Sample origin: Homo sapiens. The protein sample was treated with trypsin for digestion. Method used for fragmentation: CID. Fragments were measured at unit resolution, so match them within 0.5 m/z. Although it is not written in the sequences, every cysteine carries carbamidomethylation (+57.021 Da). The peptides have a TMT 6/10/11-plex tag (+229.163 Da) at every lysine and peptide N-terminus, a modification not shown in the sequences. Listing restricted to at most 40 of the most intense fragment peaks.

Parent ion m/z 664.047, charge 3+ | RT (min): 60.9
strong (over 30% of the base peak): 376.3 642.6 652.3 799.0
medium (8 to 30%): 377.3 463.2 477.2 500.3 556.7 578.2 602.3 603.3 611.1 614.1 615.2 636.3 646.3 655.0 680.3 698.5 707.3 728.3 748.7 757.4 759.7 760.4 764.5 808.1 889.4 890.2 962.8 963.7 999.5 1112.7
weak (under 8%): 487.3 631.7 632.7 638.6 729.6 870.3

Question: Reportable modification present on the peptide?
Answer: No modifications to list.

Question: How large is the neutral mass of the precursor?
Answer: The expression (m/z − 1.00728) × 3 evaluates to 1989.119 Da.

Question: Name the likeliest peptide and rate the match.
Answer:
#1 IGDEILEINGETTK [0.99]

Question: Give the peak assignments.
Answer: y1 at 376.3 | y1 iso1 at 377.3 | y2 at 477.2 | b7²⁺ at 500.3 | b8²⁺ at 556.7 | y3 at 578.2 | b9²⁺ at 614.1 | b10²⁺ at 642.6 | y4 at 707.3 | b5 or b12²⁺ at 757.4 | y5 at 764.5 | b13-H2O²⁺ at 799.0 | b13²⁺ at 808.1 | b6 at 870.3 | b7 at 999.5 | b8 at 1112.7